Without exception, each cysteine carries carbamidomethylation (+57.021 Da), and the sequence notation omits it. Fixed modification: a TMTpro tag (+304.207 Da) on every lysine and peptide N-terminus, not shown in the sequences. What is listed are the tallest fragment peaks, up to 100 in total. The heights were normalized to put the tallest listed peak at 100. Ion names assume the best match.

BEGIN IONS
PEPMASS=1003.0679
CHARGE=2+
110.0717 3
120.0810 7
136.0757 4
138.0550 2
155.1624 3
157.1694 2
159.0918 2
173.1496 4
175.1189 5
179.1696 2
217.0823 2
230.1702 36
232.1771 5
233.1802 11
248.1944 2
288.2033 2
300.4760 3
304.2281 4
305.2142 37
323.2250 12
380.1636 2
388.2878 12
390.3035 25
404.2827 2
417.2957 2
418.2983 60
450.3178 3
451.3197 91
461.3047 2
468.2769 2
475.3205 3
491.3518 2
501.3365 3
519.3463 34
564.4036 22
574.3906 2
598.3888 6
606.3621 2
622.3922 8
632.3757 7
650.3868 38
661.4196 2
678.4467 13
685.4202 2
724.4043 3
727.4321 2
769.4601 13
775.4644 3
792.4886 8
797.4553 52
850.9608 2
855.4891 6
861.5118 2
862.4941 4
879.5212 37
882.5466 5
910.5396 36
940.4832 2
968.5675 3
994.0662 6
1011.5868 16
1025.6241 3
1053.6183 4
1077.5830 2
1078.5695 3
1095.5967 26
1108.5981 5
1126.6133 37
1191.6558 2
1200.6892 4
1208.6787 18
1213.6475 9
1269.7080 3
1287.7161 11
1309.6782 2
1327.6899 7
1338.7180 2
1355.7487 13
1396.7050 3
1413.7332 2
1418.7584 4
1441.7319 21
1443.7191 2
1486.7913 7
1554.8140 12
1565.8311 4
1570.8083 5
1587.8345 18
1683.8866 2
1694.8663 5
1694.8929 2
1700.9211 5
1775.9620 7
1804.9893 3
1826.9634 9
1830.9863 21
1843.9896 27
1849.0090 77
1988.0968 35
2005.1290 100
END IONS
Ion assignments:
m/z 451.3197: y1
m/z 564.4036: y2
m/z 678.4467: y3
m/z 792.4886: y4
m/z 879.5212: y5
m/z 1095.5967: y7
m/z 1208.6787: y8
m/z 1355.7487: y9
m/z 1486.7913: y10
m/z 1587.8345: y11
m/z 418.2983: b1
m/z 519.3463: b2
m/z 650.3868: b3
m/z 797.4553: b4
m/z 910.5396: b5
m/z 1011.5868: b6
m/z 1126.6133: b7
m/z 1213.6475: b8
m/z 1327.6899: b9
m/z 1441.7319: b10
m/z 1554.8140: b11
m/z 661.4196: y3-NH3
m/z 775.4644: y4-NH3
m/z 861.5118: y5-H2O
m/z 862.4941: y5-NH3
m/z 1077.5830: y7-H2O
m/z 1078.5695: y7-NH3
m/z 1191.6558: y8-NH3
m/z 1338.7180: y9-NH3
m/z 1570.8083: y11-NH3
m/z 501.3365: b2-H2O
m/z 632.3757: b3-H2O
m/z 1108.5981: b7-H2O
m/z 1309.6782: b9-H2O
m/z 390.3035: a1
m/z 491.3518: a2
m/z 622.3922: a3
m/z 769.4601: a4
m/z 882.5466: a5
m/z 1413.7332: a10
m/z 994.0662: prec-H2O++
m/z 2005.1290: prec
m/z 217.0823: internal-TD
m/z 380.1636: internal-TMF
m/z 120.0810: imm. F
m/z 305.2142: whole tag
Assignment: LTMFLTDSNNIK
Match confidence: 0.99
Modified residues: only the fixed ones; Calculated monoisotopic mass: 2004.1211 Da; Intensity explained: 68%; Cleavages seen: 11 of 11; Observed mass: 2004.121 Da; Order not fixed by the main ion series: none

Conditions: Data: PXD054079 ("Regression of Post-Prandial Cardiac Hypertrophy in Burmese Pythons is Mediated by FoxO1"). Source species: Python bivittatus. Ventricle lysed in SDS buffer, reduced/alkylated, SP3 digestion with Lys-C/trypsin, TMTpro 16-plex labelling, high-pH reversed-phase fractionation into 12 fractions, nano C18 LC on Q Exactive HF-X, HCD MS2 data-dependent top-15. Sample details: material: heart ventricle tissue; mixed: pooled feeding timepoints (TMT multiplex). Digestion of the proteins employed trypsin. The instrument used was Q Exactive HF-X. These are deconvoluted peaks, so an ion of higher charge, the precursor included, can appear at its 1+ m/z.